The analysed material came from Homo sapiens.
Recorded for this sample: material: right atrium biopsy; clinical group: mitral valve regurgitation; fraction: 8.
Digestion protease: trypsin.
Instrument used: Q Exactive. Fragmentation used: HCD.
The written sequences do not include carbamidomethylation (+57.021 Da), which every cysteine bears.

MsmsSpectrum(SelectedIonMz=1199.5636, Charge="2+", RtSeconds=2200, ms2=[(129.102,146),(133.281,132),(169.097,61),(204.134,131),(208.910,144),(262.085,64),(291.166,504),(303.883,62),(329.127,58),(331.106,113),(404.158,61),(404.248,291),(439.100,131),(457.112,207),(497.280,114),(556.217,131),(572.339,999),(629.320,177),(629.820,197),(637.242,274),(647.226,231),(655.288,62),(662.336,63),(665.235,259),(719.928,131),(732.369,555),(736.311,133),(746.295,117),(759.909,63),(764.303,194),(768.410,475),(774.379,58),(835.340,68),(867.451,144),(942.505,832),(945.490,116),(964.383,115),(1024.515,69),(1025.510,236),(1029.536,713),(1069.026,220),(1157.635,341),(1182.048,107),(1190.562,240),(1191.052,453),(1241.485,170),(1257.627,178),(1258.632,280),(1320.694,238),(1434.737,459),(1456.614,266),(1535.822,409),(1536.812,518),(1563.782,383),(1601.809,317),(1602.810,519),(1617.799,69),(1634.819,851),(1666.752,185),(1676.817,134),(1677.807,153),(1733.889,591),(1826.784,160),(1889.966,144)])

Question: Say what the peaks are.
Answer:
- y2, 204.134
- y3, 291.166
- y4, 404.248
- y6, 572.339
- y7, 732.369
- y9, 942.505
- y10, 1029.536
- y11, 1157.635
- y12, 1320.694
- y13, 1434.737
- y14, 1563.782
- y15, 1634.819
- y16, 1733.889
- y16^2+, 867.451
- y18, 1889.966
- y18^2+, 945.490
- y19^2+, 1025.510
- y20^2+, 1069.026
- b2, 262.085
- b6, 665.235
- b7, 764.303
- b8, 835.340
- b9, 964.383
- b11, 1241.485
- b13, 1456.614
- b15, 1666.752
- b16, 1826.784
- y1-H2O, 129.102
- y15-NH3, 1617.799
- b3-H2O, 331.106
- b6-H2O, 647.226
- b7-H2O, 746.295
- a6, 637.242
- a7, 736.311
- parent-H2O^2+, 1190.562
- parent-NH3^2+, 1191.052
- internal PA, 169.097
- internal CPA, 329.127
- internal SCGV, 404.158

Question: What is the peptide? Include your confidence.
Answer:
1. CTSCGVVAENYKSPICPALSGK, firm

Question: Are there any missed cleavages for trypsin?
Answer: missed=1; after K12.

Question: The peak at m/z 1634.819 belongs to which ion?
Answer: It is y15 at m/z 1634.819: the last 15 residues (AENYKSPICPALSGK), charge 1+.

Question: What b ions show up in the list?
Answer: b2, b6, b7, b8, b9, b11, b13, b15 and b16.

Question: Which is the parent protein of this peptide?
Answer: NAD-dependent protein deacylase sirtuin-5, mitochondrial (SIRT5, Q9NXA8), residues 166 to 187.